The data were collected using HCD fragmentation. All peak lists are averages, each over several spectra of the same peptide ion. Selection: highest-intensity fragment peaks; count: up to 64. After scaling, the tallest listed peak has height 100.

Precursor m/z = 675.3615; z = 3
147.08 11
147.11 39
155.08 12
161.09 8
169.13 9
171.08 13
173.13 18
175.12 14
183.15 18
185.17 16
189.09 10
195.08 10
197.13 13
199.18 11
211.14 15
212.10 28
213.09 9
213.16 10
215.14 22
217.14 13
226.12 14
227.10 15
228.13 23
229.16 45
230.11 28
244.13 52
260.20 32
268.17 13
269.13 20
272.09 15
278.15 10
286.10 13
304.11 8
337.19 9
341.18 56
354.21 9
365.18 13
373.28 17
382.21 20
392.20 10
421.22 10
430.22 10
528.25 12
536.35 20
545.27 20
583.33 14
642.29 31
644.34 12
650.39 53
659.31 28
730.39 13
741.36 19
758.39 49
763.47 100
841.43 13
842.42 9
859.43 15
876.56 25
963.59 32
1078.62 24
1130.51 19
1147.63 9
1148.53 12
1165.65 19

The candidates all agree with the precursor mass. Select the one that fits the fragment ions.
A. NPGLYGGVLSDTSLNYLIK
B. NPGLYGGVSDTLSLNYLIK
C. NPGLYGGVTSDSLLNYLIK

Option: C; peptide: NPGLYGGVTSDSLLNYLIK. Match counts for b and y ions: 12 for A, 13 for B and 19 for C.

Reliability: firm
Explained peaks: 147.11 -> y1+; 155.08 -> PG internal; 161.09 -> TS-CO internal; 171.08 -> TS-H2O internal; 189.09 -> TS internal; 195.08 -> b2-NH3+; 212.10 -> b2+; 228.13 -> LN internal; 260.20 -> y2+; 268.17 -> PGL internal; 269.13 -> b3+; 286.10 -> TSD-H2O internal; 304.11 -> TSD internal; 354.21 -> a4+; 365.18 -> b4-NH3+; 373.28 -> y3+; 382.21 -> b4+; 528.25 -> b5-NH3+; 536.35 -> y4+; 545.27 -> b5+; 583.33 -> y10++; 642.29 -> b7-NH3+; 650.39 -> y5+; 659.31 -> b7+; 730.39 -> a8+; 741.36 -> b8-NH3+; 758.39 -> b8+; 763.47 -> y6+; 859.43 -> b9+; 876.56 -> y7+; 963.59 -> y8+; 1078.62 -> y9+; 1130.51 -> b12-H2O+; 1147.63 -> y10-H2O+; 1148.53 -> b12+; 1165.65 -> y10+